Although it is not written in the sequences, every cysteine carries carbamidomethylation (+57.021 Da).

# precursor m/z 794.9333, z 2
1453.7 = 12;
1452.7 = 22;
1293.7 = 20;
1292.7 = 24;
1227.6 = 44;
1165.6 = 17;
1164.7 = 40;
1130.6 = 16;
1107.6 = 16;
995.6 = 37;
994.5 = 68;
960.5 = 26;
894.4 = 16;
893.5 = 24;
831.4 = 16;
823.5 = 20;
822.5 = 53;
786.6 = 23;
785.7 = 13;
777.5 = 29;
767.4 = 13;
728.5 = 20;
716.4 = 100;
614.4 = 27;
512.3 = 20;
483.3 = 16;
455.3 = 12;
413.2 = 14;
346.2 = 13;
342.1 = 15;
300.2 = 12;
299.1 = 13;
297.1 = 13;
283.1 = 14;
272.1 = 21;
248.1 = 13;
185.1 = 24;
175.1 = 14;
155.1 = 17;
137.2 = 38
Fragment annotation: 185.1 is y1 +R(+10.01), 483.3 is y4 +AQV, 822.5 is y7 +PIE, 893.5 is y8 +A, 994.5 is y9 +T, 1107.6 is y10 +I, 1164.7 is y11 +G, 1292.7 is y12 +Q, 1452.7 is y13 +C, 297.1 is b2 +K(+8.01)C, 767.4 is b7, 960.5 is b9-NH3, 823.5 is y7 13C, 894.4 is y8 13C, 995.6 is y9 13C, 1165.6 is y11 13C, 1293.7 is y12 13C, 1453.7 is y13 13C
Putative peptide: K(+8.01)CQGITAPIEAQVR(+10.01), probability 0.99
Explained intensity: 48%; Protein match: RNA-binding protein 5 (RBM5, P52756); Location: 765-778; Taxon: Homo sapiens; Residues the ladder does not order: P8-E10, A11-V13

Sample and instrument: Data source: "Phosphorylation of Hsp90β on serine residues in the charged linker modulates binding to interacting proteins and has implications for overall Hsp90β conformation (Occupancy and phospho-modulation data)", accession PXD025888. The sample was obtained from Homo sapiens. These spectra were measured on Orbitrap Fusion. Expect fragment mass errors of up to 0.5 m/z.